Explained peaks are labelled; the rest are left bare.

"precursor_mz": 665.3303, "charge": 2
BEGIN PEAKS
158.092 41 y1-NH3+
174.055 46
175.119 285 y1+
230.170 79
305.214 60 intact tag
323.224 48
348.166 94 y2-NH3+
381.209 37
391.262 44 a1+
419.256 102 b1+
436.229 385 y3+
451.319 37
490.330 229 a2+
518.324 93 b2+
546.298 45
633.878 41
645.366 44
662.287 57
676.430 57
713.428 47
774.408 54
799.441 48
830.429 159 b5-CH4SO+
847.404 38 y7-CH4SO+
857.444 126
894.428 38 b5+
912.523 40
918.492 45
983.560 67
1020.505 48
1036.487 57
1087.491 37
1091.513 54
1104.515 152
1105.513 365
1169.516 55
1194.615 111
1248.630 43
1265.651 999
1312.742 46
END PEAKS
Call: [+304.2071]-NVM[+15.9949]NDAW[+3.9949]R
ID confidence: 90%
Precursor mass error: -0.5 ppm
From protein: Insulin-degrading enzyme (Ide, Q9JHR7)
Position in protein: 193-200
Species: Mus musculus
Observed mass: 1328.646 Da
Order taken from the database: M3-D5, A6-W7

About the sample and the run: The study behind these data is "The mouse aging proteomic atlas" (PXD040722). Species: Mus musculus. Proteins were cut into peptides with trypsin. Data acquired on Orbitrap Fusion Lumos.